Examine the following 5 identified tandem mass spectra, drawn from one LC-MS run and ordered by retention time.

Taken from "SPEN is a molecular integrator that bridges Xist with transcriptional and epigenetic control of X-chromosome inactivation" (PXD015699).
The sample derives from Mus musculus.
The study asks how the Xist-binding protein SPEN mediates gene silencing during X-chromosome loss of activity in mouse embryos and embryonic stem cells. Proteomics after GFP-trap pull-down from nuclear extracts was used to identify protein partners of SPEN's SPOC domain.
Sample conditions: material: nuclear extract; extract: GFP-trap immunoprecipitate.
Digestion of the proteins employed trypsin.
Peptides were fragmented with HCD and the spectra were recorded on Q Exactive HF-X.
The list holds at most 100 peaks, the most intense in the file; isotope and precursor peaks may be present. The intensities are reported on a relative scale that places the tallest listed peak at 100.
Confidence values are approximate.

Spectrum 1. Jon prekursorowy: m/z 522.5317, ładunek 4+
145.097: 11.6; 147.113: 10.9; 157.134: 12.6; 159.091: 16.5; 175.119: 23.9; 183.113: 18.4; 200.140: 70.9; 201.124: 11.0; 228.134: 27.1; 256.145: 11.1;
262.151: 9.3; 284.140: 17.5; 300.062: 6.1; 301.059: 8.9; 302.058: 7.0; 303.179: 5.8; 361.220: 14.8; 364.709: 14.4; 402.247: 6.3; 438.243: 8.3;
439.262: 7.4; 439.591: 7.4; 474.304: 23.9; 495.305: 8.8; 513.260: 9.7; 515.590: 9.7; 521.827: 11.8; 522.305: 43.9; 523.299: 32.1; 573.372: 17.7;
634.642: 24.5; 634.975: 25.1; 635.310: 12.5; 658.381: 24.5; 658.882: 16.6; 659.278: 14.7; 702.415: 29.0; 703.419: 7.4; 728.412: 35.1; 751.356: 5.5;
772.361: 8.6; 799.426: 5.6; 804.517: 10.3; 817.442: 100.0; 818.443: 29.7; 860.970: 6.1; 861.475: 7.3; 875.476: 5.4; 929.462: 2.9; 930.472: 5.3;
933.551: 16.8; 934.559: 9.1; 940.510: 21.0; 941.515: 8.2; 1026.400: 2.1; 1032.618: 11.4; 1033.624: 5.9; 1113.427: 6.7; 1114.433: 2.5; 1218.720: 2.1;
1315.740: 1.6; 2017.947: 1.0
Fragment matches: y1 +K 147.11, y6 804.52, y7 +E 933.55, y8 +V 1032.62, y10 +PW 1315.74, y10++ 658.38, y10+++ 439.26, y13++ +YEL 860.97, b6 659.28, b7 +L 772.36, a2 145.10, imm(W) 159.09, y10++ iso1 658.88, y13++ iso1 861.48, y7 iso1 934.56, y8 iso1 1033.62
Top candidate: TAGHYELPWVEKYRPLK
Certainty: 0.99
Protein: Replication factor C subunit 2 (Rfc2, Q9WUK4)
Stretches of unproven order: T1-H4, Y5-E6, P8-W9, K12-L16

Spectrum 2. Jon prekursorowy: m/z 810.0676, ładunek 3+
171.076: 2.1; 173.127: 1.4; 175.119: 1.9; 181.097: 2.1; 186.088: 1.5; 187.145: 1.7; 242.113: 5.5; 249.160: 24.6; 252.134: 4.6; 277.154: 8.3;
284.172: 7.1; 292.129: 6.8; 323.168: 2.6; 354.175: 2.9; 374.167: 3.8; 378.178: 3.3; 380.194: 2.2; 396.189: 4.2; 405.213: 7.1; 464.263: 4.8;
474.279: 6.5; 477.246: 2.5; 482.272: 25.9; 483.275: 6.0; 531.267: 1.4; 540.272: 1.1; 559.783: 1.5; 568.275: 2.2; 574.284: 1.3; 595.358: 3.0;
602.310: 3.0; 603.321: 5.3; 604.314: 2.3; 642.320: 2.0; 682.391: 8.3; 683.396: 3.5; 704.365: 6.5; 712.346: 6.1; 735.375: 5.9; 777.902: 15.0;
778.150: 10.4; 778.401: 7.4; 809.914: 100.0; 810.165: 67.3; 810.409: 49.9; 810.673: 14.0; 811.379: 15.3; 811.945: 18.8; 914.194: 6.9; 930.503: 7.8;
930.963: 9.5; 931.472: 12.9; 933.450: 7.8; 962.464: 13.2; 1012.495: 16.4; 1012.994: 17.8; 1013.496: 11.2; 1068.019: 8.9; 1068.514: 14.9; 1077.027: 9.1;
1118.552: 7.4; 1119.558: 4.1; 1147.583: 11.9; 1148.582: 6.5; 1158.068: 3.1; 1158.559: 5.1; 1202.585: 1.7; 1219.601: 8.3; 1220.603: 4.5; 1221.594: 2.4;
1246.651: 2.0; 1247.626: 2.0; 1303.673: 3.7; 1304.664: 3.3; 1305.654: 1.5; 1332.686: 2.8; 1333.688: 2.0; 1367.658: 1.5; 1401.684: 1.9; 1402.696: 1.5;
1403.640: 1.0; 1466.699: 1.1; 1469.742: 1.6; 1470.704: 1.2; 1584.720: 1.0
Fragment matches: y5 474.28, y6 +E 603.32, y7 +T 704.37, y10 +GNS 962.46, y11++ +V 531.27, y12 +G 1118.55, y12++ 559.78, y13 +T 1219.60, y14 +L 1332.69, y15 +H 1469.74, y15++ 735.38, y18++ +YLD 930.96, y19++ +Y 1012.50, b2 +LY 277.15, b3 +Q 405.21, b4 +Y 568.28, b11 1367.66, y13-NH3 1202.59, y20-NH3++ 1068.02, a2 249.16, y18++ iso1 931.47, y19++ iso1 1012.99, y19++ iso2 1013.50, y20-NH3++ iso1 1068.51, y12 iso1 1119.56, y13 iso1 1220.60, y14 iso1 1333.69
Top candidate: LYQYYLDHLTGVGNSTEGGRGK
Certainty: 0.99
Protein: Transcriptional regulator ATRX (Atrx, Q61687)
Stretches of unproven order: L1-Y2, Y5-D7, G13-S15, G18-K22

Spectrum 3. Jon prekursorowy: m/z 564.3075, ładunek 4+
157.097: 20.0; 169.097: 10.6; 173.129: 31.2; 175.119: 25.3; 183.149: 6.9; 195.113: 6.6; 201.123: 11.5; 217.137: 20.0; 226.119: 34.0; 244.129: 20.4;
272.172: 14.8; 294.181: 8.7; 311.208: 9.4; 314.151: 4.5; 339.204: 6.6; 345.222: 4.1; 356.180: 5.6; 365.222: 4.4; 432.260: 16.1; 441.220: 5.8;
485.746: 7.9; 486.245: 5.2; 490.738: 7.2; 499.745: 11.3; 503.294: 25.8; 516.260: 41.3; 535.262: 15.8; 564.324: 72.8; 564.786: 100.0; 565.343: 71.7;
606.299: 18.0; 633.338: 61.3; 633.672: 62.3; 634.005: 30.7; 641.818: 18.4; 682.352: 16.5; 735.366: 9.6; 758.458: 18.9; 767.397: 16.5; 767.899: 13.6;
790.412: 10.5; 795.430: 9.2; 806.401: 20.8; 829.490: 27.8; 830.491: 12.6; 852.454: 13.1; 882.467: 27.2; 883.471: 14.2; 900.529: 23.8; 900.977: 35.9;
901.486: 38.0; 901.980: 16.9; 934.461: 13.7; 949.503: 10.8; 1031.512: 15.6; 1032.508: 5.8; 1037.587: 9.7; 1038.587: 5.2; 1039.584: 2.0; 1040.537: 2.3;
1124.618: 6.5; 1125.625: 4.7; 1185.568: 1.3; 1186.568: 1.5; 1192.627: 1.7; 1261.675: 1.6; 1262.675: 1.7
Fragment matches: y1 +R 175.12, y3 +LG 345.22, y4 +S 432.26, y5 +A 503.29, y8 +AAL 758.46, y9 +A 829.49, y10 +A 900.53, y11 +H 1037.59, y12 +S 1124.62, y13 +H 1261.68, y16++ +SAN 767.40, y18++ +AV 852.45, y19++ +P 900.98, y20++ +P 949.50, y20+++ 633.34, b2 +GV 157.10, b3 +S 244.13, b3-H2O 226.12, b4-H2O 339.20, internal PA 169.10, internal SL-CO 173.13, internal PP 195.11, internal SL 201.12, y20+++ iso1 633.67, y20+++ iso2 634.01, y16++ iso1 767.90, y9 iso1 830.49, y19++ iso1 901.49, y19++ iso2 901.98, y11 iso1 1038.59, y11 iso2 1039.58, y12 iso1 1125.63, y13 iso1 1262.68
Top candidate: GVSLPPAVSANHSHAAAALASLGR
Certainty: 0.99
Protein: Protein TASOR (Tasor, Q69ZR9)
Stretches of unproven order: G1-V2, A7-V8, S9-N11, A17-L19, L22-G23

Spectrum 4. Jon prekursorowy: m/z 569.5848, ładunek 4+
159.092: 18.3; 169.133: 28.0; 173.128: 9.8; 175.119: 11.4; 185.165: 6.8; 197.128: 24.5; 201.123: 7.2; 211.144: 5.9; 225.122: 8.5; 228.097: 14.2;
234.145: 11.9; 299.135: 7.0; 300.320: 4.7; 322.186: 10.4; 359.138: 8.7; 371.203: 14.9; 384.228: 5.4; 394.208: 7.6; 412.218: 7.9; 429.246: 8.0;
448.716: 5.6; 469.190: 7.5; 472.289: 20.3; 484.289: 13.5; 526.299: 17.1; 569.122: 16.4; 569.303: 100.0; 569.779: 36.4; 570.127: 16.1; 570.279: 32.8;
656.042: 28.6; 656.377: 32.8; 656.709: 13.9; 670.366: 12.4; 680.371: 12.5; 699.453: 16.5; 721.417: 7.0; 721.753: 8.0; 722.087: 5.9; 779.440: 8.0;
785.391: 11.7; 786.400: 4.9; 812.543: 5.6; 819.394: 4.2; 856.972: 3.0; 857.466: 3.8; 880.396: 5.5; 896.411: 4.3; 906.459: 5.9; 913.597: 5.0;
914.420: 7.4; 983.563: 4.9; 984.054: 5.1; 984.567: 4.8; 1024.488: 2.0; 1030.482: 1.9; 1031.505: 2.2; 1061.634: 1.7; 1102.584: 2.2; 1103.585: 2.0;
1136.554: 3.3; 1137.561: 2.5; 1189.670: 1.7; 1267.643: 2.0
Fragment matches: y1 +R 175.12, y4 +PIS 472.29, y6 +VK 699.45, y7 +I 812.54, y8 +T 913.60, y15++ 856.97, y17++ +PR 983.56, y17+++ 656.04, y19+++ +PV 721.42, b2 +IP 211.14, y17+++ iso1 656.38, y17+++ iso2 656.71, y19+++ iso1 721.75, y19+++ iso2 722.09, y15++ iso1 857.47
Top candidate: IPVPRPPSIEEFTIVKPISR
Certainty: 0.99
Protein: Serine/threonine-protein kinase greatwall (Mastl, Q8C0P0)
Stretches of unproven order: P4-R5, P6-F12, V15-K16, P17-S19

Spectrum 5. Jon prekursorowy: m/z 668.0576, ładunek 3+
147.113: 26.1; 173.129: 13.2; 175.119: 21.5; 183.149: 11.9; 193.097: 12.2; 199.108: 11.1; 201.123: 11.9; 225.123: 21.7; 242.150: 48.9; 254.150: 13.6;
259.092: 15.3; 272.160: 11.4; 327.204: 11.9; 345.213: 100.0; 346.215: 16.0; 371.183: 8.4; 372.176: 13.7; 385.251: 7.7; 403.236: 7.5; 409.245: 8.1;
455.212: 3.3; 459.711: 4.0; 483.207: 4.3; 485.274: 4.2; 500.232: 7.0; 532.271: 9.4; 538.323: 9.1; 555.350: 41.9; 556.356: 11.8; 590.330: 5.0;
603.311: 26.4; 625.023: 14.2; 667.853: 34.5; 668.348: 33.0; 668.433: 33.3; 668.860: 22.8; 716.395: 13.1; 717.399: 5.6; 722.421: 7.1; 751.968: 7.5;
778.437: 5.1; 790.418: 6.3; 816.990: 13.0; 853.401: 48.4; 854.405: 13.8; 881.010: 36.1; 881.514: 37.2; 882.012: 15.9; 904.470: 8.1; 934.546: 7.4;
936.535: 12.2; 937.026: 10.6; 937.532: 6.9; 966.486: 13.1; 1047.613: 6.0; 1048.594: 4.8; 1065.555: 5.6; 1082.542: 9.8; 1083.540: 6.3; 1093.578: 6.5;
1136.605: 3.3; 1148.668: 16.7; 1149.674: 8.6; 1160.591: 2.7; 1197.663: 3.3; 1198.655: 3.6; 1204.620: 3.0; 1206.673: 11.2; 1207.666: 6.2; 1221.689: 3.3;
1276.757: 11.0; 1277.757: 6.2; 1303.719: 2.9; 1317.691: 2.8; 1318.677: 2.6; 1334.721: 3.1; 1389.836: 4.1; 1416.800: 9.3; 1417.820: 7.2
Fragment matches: y1 +K 147.11, y3 +PT 345.21, y5 +PI 555.35, y8 +EHL 934.55, y9 +L 1047.61, y10 +T 1148.67, y11 +K 1276.76, y12 +I 1389.84, y13++ +I 751.97, y15++ +EE 881.01, b2 +LQ 242.15, b4 +EE 500.23, b10 1197.66, b11 +H 1334.72, y3-H2O 327.20, y5-NH3 538.32, y16-NH3++ 936.54, b2-NH3 225.12, b4-NH3 483.21, b10-H2O++ 590.33, b11-NH3 1317.69, internal PT 199.11, internal EE 259.09, internal EEI 372.18, internal PIPT 409.25, y3 iso1 346.22, y5 iso1 556.36, y15++ iso1 881.51, y15++ iso2 882.01, y10 iso1 1149.67, y11 iso1 1277.76
Top candidate: LQEEIIKTLEHLPIPTK
Certainty: 0.99
Protein: Histone-lysine N-methyltransferase SETD2 (Setd2, E9Q5F9)
Stretches of unproven order: L1-Q2, P13-I14, P15-T16
Looks chimeric with: KGGPSAGDVEAIKNAIANASTLAEVER (4+, m/z 667.85): y1 175.12, y4 532.27, y5 603.31, y6 716.40, y8 904.47, b12 1082.54, y11 1160.59